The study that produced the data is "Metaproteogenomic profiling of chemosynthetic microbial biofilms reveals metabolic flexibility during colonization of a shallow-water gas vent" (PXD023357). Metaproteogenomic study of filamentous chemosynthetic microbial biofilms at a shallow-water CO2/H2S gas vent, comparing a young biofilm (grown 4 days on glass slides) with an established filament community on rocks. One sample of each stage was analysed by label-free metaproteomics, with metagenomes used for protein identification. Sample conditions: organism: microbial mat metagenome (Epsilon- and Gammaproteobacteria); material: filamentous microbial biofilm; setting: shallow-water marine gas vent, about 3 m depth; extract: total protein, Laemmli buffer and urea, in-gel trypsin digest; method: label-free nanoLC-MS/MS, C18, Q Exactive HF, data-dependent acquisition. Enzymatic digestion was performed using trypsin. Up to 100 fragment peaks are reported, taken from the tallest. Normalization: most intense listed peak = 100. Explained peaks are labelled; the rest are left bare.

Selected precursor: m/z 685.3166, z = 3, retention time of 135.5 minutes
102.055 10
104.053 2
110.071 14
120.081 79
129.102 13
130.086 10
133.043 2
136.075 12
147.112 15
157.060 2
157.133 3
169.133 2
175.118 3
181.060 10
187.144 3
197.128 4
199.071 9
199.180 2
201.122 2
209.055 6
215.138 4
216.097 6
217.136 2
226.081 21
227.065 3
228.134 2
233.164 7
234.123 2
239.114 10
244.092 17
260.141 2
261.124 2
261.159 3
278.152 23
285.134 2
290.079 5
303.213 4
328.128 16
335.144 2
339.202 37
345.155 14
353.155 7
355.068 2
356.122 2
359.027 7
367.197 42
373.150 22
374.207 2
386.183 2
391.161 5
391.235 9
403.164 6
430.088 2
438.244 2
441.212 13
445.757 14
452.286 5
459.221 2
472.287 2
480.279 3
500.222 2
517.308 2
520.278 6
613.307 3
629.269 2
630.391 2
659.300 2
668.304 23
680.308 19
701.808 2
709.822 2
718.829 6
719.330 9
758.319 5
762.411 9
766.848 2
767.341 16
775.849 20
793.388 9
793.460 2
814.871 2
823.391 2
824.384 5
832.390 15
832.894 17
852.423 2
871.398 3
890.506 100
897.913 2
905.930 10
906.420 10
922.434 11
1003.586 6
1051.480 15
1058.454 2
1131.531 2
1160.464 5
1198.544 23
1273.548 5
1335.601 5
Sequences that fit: no confident match
Precursor neutral mass: 2052.928 Da